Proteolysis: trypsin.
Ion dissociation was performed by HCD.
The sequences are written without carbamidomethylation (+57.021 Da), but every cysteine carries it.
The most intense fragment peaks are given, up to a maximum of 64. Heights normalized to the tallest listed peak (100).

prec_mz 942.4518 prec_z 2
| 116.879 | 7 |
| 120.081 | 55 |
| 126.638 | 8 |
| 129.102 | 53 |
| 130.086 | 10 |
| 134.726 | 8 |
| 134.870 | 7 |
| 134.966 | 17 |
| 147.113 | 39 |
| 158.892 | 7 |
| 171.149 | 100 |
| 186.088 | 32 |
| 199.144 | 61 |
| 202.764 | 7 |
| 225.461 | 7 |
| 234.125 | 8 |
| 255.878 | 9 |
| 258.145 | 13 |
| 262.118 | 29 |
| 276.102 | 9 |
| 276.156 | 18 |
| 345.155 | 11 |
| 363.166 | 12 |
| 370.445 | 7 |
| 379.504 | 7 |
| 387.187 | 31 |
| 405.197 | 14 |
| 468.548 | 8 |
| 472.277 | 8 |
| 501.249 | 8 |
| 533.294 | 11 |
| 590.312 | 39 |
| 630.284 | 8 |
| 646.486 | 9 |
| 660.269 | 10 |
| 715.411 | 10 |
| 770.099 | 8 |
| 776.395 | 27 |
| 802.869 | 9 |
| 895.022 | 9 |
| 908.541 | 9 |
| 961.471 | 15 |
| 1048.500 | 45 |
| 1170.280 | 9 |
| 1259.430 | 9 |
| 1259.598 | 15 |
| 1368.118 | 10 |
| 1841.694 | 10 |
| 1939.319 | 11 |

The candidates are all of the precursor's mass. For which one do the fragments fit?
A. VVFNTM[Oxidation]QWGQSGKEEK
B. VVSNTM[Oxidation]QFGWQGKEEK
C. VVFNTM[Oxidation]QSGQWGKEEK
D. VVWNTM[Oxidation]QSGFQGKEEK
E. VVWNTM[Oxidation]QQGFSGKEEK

Answer C: VVFNTM[Oxidation]QSGQWGKEEK. Matched b and y ions per candidate: 7 for A, 7 for B, 9 for C, 6 for D and 6 for E.

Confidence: 99%
Matched peaks: 120.081 immonium F, 129.102 y1-H2O, 130.086 y1-NH3, 147.113 y1, 171.149 a2, 186.088 int GQ, 199.144 b2, 234.125 int FN-CO, 258.145 y2-H2O, 262.118 int FN, 276.102 int M[Oxidation]Q, 276.156 y2, 345.155 int FNT-H2O, 363.166 int FNT, 387.187 y3-H2O, 405.197 y3, 501.249 int WGKE, 533.294 y4, 590.312 y5, 776.395 y6, 961.471 y8, 1048.500 y9, 1259.598 y11-CH4SO